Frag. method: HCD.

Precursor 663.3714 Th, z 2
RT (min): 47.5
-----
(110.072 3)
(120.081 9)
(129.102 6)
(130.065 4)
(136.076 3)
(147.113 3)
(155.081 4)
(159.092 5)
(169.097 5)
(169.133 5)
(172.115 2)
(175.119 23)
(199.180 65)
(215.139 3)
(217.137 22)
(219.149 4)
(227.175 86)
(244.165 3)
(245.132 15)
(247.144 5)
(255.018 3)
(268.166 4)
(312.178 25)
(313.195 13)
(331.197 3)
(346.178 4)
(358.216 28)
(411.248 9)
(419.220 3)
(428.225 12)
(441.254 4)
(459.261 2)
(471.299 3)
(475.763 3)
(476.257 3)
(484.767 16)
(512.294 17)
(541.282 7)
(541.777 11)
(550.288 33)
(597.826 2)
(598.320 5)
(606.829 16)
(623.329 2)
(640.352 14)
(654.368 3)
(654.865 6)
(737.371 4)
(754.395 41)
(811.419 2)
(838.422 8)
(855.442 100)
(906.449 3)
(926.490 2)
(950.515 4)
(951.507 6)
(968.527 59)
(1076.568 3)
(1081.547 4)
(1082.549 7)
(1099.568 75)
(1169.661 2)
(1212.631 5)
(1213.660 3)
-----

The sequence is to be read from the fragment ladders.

The precursor at m/z 663.3714 with charge 2+ has a neutral mass of 1324.728 Da.

y ladder, starting at 19.018 for water plus a proton, read from the C-terminus:
y1 175.119: +156.101 = R
y2 312.178: +137.059 = H
y3 411.248: +99.070 = V
y4 512.294: +101.046 = T
y5 640.352: +128.058 = Q
y6 754.395: +114.043 = N
y7 855.442: +101.047 = T
y8 968.527: +113.085 = L/I
y9 1099.568: +131.041 = M
Last y ion to whole peptide (MH+): 226.17 = maybe L/I + L/I

Stepping through the b ions from the N-terminus, beginning from a proton (1.007):
b2 227.175: +226.168 = maybe L/I + L/I
b3 358.216: +131.041 = M
b4 471.299: +113.083 = L/I

Combined: [226.168]MLTNQTVHR. These steps give only the mass of each gap. L = Leu or Ile.

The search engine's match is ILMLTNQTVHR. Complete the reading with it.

226.168 = IL (calculated 226.168)
Calculated mass 1324.729 Da; observed 1324.728 Da.

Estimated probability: 99%
Explained peaks:
- 110.072: H immonium
- 175.119: y1
- 199.180: a2
- 215.139: int LT
- 217.137: int LM-CO
- 227.175: b2
- 245.132: int LM
- 312.178: y2
- 346.178: int MLT
- 358.216: b3
- 411.248: y3
- 419.220: y7-H2O²⁺
- 428.225: y7²⁺
- 459.261: int LMLT
- 471.299: b4
- 475.763: y8-H2O²⁺
- 476.257: y8-NH3²⁺
- 484.767: y8²⁺
- 512.294: y4
- 541.282: y9-H2O²⁺
- 541.777: y9-NH3²⁺
- 550.288: y9²⁺
- 597.826: y10-H2O²⁺
- 598.320: y10-NH3²⁺
- 606.829: y10²⁺
- 623.329: y5-NH3
- 640.352: y5
- 654.368: precursor-H2O²⁺
- 654.865: precursor-NH3²⁺
- 737.371: y6-NH3
- 754.395: y6
- 838.422: y7-NH3
- 855.442: y7
- 950.515: y8-H2O
- 951.507: y8-NH3
- 968.527: y8
- 1081.547: y9-H2O
- 1082.549: y9-NH3
- 1099.568: y9